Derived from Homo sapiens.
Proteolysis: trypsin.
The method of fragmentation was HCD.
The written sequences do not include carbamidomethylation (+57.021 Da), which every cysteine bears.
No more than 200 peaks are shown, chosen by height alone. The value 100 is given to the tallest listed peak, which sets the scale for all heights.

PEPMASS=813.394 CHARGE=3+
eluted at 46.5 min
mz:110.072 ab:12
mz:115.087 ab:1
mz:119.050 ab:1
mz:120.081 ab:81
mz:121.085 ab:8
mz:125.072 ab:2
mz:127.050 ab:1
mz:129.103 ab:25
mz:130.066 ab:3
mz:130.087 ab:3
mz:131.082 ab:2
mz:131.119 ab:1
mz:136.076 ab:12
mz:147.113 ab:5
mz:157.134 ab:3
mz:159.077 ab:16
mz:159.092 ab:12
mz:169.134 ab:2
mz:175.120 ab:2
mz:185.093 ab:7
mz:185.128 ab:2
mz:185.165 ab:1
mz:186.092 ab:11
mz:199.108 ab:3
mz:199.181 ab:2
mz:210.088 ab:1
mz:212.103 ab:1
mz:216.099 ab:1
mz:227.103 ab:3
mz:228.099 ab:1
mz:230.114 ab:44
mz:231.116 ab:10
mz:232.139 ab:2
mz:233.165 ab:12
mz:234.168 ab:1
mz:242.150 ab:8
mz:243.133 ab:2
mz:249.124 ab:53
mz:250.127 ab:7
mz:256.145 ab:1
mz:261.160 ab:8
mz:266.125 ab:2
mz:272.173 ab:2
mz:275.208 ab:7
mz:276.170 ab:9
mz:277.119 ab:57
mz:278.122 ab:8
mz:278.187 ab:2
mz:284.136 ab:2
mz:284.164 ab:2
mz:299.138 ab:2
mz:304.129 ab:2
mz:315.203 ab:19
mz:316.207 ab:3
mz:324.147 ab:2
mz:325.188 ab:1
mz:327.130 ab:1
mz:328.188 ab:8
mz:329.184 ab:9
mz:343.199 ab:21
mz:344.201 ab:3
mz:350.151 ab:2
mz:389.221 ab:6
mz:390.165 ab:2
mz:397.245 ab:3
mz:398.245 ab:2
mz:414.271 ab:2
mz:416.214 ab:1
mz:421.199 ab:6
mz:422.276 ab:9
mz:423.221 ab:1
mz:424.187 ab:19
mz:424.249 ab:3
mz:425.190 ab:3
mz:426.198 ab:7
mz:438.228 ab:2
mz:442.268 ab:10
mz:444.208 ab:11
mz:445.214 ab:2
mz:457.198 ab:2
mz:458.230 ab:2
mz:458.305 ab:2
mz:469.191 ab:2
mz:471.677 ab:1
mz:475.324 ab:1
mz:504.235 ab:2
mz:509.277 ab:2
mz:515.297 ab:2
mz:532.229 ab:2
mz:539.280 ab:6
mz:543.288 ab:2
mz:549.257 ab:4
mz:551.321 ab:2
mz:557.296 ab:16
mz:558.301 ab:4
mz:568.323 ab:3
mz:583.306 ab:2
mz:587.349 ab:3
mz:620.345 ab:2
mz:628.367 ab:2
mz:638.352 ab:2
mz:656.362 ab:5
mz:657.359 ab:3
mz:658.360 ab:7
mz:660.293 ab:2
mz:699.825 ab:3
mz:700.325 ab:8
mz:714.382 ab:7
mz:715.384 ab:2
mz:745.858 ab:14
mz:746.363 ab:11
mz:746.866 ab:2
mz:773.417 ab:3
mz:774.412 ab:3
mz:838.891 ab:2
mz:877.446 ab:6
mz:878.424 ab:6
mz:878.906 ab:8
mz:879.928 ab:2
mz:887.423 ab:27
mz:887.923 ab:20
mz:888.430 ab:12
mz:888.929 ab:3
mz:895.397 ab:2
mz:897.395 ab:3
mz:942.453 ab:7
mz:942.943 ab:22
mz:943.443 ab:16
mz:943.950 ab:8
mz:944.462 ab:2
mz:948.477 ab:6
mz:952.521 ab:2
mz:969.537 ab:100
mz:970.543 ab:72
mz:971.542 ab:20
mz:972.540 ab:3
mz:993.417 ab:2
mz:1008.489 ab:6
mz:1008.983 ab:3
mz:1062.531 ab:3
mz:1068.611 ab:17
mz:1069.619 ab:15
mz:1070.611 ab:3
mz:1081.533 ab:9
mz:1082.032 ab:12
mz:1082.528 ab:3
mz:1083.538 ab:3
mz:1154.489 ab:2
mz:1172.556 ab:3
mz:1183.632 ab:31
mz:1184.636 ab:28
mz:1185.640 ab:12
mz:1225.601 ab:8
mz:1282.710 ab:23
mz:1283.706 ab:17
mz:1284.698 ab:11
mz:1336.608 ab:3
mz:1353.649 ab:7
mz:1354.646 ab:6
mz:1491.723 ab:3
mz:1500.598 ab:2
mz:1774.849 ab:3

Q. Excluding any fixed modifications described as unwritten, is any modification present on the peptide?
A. None to report.

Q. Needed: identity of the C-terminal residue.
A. K, lysine.

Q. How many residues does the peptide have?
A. 18 residues.

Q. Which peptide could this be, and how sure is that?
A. FEFLQPWHQYNAYYEFKK
Confidence: secure

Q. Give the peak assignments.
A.
110.072,imm H
120.081,imm F
121.085,imm F+i
129.103,y1-H2O
130.087,y1-NH3
136.076,imm Y
147.113,y1
159.092,imm W
233.165,internal FL-CO
234.168,internal FL-CO+i
242.150,internal LQ
249.124,a2
250.127,a2+i
261.160,internal FL
266.125,internal HQ
275.208,y2
276.170,internal FK
277.119,b2
278.122,b2+i
324.147,internal WH
389.221,internal FLQ
421.199,internal PWH
422.276,y3
424.187,b3
425.190,b3+i
549.257,internal QPWH
551.321,y4
714.382,y5
715.384,y5+i
745.858,b11²⁺
746.363,b11²⁺+i
746.866,b11²⁺+2i
838.891,y12²⁺
877.446,y6
878.424,y13-H2O²⁺
878.906,y13-NH3²⁺
887.423,y13²⁺
887.923,y13²⁺+i
888.430,y13²⁺+2i
888.929,y13²⁺+3i
942.453,y14-H2O²⁺
942.943,y14-NH3²⁺
943.443,y14-NH3²⁺+i
943.950,y14-NH3²⁺+2i
948.477,b7
1062.531,y8
1081.533,y16²⁺
1082.032,y16²⁺+i
1082.528,y16²⁺+2i
1225.601,y9
1336.608,y10-NH3
1353.649,y10
1354.646,y10+i

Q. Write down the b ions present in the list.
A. b2, b3, b7 and b11.